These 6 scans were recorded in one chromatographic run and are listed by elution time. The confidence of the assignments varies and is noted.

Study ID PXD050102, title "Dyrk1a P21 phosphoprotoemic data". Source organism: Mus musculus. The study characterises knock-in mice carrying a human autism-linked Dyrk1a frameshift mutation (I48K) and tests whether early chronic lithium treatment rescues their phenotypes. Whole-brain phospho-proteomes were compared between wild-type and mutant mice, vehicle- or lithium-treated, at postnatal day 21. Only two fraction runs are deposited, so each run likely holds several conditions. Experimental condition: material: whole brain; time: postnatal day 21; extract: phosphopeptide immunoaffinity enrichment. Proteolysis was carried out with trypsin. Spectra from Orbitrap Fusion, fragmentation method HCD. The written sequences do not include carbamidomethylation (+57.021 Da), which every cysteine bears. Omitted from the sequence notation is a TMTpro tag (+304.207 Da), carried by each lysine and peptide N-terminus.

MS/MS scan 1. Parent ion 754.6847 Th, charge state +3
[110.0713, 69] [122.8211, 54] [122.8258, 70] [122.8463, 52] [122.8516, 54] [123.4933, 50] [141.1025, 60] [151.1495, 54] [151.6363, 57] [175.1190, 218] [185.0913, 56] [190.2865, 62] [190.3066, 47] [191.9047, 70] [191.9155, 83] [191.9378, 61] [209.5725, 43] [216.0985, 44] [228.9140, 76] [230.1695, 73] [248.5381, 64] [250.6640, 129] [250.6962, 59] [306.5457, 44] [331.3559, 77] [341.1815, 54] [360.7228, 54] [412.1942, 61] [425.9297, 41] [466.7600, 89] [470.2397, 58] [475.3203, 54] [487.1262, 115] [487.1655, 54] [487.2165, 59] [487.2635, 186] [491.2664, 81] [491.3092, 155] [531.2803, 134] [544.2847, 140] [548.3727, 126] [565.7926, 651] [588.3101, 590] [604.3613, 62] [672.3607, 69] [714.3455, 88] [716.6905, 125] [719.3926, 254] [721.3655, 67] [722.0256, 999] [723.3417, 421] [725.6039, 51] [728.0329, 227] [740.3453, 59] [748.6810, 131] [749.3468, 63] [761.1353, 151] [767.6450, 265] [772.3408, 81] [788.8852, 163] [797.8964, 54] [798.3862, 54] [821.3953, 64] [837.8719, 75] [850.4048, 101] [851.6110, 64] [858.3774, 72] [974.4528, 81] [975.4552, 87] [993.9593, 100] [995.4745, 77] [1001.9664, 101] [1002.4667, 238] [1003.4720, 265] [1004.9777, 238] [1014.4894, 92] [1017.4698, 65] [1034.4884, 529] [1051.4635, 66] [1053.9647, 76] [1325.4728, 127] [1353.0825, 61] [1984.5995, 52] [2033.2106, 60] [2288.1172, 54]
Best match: GLEDGRES[Phospho]PSFDTPSQR, 0.99
Explained intensity: 47% | Bond coverage: 10 of 16 | Observed mass: 2261.032 Da | Stretches of unproven order: G1-L2, G5-R6, P9-S10, F11-D12, P14-Q16
Peaks accounted for: 175.1190 is y(1), 185.0913 is int PS, 216.0985 is int SQ, 466.7600 is b(6)++, 470.2397 is y(4)-NH3, 475.3203 is b(2), 487.2635 is y(4), 531.2803 is b(7)++, 565.7926 is b(8)-H3PO4++, 588.3101 is y(5), 604.3613 is b(3), 719.3926 is b(4), 722.0256 is prec-H3PO4+++, 723.3417 is y(13)-H3PO4++, 748.6810 is prec-H2O+++, 788.8852 is b(12)-H3PO4++, 837.8719 is b(12)++, 850.4048 is y(7), 995.4745 is b(16)-H3PO4++, 1017.4698 is y(9)-NH3, 1034.4884 is y(9)

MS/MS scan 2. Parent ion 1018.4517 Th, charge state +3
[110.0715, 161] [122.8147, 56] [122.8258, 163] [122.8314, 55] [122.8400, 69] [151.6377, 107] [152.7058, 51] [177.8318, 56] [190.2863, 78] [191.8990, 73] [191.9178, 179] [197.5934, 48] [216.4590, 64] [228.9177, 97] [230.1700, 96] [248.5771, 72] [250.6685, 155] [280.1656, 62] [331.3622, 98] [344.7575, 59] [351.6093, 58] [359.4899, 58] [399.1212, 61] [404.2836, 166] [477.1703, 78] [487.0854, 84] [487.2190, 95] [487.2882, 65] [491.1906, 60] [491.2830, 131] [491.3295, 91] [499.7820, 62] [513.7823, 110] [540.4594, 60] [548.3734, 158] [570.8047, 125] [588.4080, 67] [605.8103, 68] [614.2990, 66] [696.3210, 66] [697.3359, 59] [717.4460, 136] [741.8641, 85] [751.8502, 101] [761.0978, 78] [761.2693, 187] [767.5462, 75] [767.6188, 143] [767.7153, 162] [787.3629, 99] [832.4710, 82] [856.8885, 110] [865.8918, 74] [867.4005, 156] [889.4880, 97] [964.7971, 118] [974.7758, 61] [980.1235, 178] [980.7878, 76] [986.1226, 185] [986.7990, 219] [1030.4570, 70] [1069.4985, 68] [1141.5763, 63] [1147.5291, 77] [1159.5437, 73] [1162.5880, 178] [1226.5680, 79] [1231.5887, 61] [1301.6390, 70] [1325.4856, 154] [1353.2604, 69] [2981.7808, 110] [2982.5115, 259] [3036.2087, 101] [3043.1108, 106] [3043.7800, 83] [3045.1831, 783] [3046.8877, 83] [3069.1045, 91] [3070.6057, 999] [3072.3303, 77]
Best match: VLAEN[Deamidated]GHNS[Phospho]DCASSPVVHEDVEM[Oxidation]R, 0.55 or another sequence or form, 0.45
Observed mass: 3052.333 Da
Peaks accounted for: 110.0715 is imm(H), 404.2836 is b(1), 513.7823 is b(7)++, 570.8047 is b(8)++, 588.4080 is b(3), 717.4460 is b(4), 832.4710 is b(5), 867.4005 is y(7)-CH4SO, 889.4880 is b(6), 1030.4570 is y(8), 1162.5880 is y(10)-CH4SO, 1226.5680 is y(10)

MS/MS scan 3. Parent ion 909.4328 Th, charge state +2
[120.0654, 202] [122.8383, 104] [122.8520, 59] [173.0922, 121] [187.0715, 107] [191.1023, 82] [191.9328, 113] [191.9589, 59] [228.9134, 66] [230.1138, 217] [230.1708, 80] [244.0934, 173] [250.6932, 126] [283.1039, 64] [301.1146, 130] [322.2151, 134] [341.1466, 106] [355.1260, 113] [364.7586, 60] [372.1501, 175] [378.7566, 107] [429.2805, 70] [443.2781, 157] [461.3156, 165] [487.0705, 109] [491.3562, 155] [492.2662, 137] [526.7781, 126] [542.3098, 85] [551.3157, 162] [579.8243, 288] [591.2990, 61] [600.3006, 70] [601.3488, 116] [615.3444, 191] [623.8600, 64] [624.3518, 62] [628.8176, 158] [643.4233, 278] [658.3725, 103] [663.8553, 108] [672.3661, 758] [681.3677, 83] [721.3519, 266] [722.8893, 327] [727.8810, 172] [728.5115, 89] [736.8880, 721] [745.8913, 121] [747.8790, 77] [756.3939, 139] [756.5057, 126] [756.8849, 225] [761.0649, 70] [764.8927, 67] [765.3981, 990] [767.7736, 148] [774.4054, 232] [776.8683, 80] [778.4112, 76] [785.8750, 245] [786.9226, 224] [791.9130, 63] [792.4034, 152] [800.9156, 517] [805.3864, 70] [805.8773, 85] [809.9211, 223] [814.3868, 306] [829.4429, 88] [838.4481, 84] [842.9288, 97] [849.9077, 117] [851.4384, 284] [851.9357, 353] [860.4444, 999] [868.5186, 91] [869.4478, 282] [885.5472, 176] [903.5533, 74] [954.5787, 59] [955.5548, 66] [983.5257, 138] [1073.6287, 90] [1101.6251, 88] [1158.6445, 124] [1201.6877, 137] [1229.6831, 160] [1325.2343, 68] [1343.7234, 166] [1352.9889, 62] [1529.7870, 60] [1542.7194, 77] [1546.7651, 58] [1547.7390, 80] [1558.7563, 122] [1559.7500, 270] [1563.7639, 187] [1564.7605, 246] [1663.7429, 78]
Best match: RLS[Phospho]LESEGANEGAT, 0.99
Explained intensity: 53% | Bond coverage: 8 of 13 | Observed mass: 1816.851 Da | Stretches of unproven order: L2-E5, S6-E7, A9-N10
Peaks accounted for: 120.0654 is y(1), 173.0922 is y(2)-H2O, 187.0715 is int EG, 191.1023 is y(2), 230.1138 is y(3)-H2O, 244.0934 is int NE, 283.1039 is int NEG-H2O, 301.1146 is int NEG, 372.1501 is int EGAN, 461.3156 is b(1), 551.3157 is b(7)-H3PO4++, 579.8243 is b(8)-H3PO4++, 591.2990 is b(7)-H2O++, 600.3006 is b(7)++, 615.3444 is b(9)-H3PO4++, 628.8176 is b(8)++, 643.4233 is b(3)-H3PO4, 672.3661 is b(10)-H3PO4++, 721.3519 is b(10)++, 736.8880 is b(11)-H3PO4++, 756.5057 is b(4)-H3PO4, 765.3981 is b(12)-H3PO4++, 776.8683 is b(11)-H2O++, 785.8750 is b(11)++, 800.9156 is b(13)-H3PO4++, 805.3864 is b(12)-H2O++, 805.8773 is b(12)-NH3++, 814.3868 is b(12)++, 849.9077 is b(13)++, 860.4444 is prec-H3PO4++, 885.5472 is b(5)-H3PO4, 983.5257 is b(5), 1101.6251 is b(7)-H3PO4, 1158.6445 is b(8)-H3PO4, 1229.6831 is b(9)-H3PO4, 1343.7234 is b(10)-H3PO4, 1529.7870 is b(12)-H3PO4

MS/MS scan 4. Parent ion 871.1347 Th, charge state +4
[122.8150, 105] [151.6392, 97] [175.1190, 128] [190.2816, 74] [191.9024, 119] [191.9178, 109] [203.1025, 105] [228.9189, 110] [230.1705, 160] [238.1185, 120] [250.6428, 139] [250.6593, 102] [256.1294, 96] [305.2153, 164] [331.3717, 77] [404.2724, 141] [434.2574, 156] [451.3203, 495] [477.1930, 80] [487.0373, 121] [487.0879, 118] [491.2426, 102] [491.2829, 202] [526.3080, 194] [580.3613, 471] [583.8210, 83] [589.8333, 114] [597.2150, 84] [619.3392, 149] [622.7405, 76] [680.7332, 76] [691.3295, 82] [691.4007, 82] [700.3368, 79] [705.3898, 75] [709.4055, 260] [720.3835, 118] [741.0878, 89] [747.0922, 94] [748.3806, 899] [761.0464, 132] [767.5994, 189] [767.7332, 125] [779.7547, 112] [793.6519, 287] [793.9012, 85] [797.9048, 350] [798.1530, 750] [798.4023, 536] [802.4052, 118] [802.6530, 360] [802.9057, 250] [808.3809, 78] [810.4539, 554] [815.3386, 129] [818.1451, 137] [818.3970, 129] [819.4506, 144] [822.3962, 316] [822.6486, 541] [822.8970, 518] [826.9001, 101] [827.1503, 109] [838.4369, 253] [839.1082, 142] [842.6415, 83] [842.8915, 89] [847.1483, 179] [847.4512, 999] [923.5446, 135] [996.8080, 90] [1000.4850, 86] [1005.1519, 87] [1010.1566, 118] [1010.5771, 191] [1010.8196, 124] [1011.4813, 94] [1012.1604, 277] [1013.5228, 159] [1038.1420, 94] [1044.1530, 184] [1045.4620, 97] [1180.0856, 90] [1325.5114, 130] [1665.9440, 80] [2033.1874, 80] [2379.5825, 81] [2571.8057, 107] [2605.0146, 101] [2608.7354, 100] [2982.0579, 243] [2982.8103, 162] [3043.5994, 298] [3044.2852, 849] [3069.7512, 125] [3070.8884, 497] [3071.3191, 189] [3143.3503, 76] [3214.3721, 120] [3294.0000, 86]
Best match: AENEVPS[Phospho]PAS[Phospho]S[Phospho]HHSSNQPASLTEEK, 0.20 or AENEVPS[Phospho]PASS[Phospho]HHS[Phospho]SNQPASLTEEK, 0.15 or AENEVPS[Phospho]PAS[Phospho]SHHS[Phospho]SNQPASLTEEK, 0.15 or AENEVPS[Phospho]PASSHHS[Phospho]S[Phospho]NQPASLTEEK, 0.15 or another sequence or form, 0.35
Observed mass: 3480.510 Da
Peaks accounted for, taking the likeliest candidate: 238.1185 is int PAS-H2O, 256.1294 is int PAS, 305.2153 is tag ion, 451.3203 is y(1), 580.3613 is y(2), 589.8333 is y(8)++, 619.3392 is b(3), 691.4007 is y(3)-H2O, 709.4055 is y(3), 720.3835 is a(4), 748.3806 is b(4), 797.9048 is y(12)++, 798.4023 is y(12)++ 13C, 810.4539 is y(4), 819.4506 is a(5), 847.4512 is b(5), 923.5446 is y(5), 1010.5771 is y(6), 1013.5228 is b(7)-H3PO4

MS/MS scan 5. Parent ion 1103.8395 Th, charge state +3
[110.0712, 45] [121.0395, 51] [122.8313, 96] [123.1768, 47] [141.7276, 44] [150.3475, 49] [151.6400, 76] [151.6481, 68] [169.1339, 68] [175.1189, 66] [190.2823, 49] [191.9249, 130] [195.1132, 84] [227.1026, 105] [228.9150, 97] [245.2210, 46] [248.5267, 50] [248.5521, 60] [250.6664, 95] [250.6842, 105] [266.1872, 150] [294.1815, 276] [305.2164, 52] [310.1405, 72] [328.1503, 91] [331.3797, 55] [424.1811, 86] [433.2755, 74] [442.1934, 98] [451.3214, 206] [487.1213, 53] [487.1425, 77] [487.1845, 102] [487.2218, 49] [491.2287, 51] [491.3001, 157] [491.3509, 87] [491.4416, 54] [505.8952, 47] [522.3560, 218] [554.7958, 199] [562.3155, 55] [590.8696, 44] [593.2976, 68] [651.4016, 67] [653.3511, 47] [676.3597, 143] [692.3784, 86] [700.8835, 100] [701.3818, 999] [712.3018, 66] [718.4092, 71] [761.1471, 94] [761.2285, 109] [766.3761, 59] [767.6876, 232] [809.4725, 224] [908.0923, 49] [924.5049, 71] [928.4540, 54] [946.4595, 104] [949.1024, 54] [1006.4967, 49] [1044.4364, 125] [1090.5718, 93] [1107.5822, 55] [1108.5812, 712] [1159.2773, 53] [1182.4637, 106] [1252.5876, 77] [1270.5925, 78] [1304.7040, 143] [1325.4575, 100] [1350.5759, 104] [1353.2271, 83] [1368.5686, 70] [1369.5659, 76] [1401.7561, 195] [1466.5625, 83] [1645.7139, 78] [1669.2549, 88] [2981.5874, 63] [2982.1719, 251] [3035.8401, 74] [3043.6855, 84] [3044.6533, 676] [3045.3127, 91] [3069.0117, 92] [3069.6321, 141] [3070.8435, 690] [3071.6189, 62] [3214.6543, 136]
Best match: QENS[Phospho]SNSS[Phospho]PAPETNPPVPSDGTEAK with an M+1 precursor, 0.45 or QENSS[Phospho]NSS[Phospho]PAPETNPPVPSDGTEAK with an M+1 precursor, 0.25 or QENS[Phospho]SNS[Phospho]SPAPETNPPVPSDGTEAK with an M+1 precursor, 0.15 or QENSS[Phospho]NS[Phospho]SPAPETNPPVPSDGTEAK with an M+1 precursor, 0.05
Observed mass: 3308.497 Da (M+1 peak)
Peaks accounted for, taking the likeliest candidate: 294.1815 is int PPV, 305.2164 is tag ion, 310.1405 is int PET-H2O, 328.1503 is int PET, 433.2755 is b(1), 442.1934 is int PETN, 451.3214 is y(1), 522.3560 is y(2), 554.7958 is y(8)++, 562.3155 is b(2), 593.2976 is int PPVPSD, 651.4016 is y(3), 676.3597 is b(3), 692.3784 is y(11)-H2O++, 701.3818 is y(11)++, 809.4725 is y(5), 924.5049 is y(6), 946.4595 is b(6)-H3PO4, 1044.4364 is b(6), 1090.5718 is y(8)-H2O, 1108.5812 is y(8), 1304.7040 is y(10), 1368.5686 is b(10)-H3PO4, 1369.5659 is b(10)-H3PO4 13C, 1401.7561 is y(11), 1466.5625 is b(10)

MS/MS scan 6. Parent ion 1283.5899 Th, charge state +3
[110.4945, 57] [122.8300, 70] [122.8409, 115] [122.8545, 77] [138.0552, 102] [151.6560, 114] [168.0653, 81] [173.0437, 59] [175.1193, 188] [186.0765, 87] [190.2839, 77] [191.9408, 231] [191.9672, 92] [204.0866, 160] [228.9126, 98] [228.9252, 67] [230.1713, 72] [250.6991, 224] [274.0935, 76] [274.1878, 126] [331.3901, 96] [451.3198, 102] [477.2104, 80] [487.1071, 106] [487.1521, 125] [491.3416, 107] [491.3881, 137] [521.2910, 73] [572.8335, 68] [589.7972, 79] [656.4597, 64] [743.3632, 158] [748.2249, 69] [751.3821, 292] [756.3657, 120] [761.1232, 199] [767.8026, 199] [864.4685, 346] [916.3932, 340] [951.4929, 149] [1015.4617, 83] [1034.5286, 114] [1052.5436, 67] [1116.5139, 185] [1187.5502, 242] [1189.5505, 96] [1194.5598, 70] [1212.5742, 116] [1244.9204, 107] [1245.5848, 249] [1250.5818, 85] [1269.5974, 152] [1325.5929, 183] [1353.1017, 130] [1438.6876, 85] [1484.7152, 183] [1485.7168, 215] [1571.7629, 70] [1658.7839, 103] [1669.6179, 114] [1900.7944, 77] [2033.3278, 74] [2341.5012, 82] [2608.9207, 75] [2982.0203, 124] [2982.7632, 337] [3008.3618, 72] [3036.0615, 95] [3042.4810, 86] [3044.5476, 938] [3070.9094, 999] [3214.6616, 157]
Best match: SETEISTCGPALNQS[Phospho]TESSPSIATVCHSEEVR with an M+1 precursor, 0.55 or SETEISTCGPALNQST[Phospho]ESSPSIATVCHSEEVR with an M+1 precursor, 0.30 or SETEISTCGPALN[Deamidated]QS[Phospho]TESSPSIATVCHSEEVR, 0.05
Observed mass: 3847.748 Da (M+1 peak)
Peaks accounted for, taking the likeliest candidate: 175.1193 is y(1), 274.1878 is y(2), 521.2910 is b(2), 751.3821 is b(4), 756.3657 is y(6), 864.4685 is b(5), 916.3932 is y(7), 951.4929 is b(6), 1015.4617 is y(8), 1034.5286 is b(7)-H2O, 1052.5436 is b(7), 1116.5139 is y(9), 1187.5502 is y(10), 1194.5598 is b(8)-H2O, 1212.5742 is b(8), 1250.5818 is prec-H3PO4+++, 1269.5974 is b(9), 1484.7152 is y(13), 1485.7168 is y(13) 13C, 1571.7629 is y(14), 1658.7839 is y(15)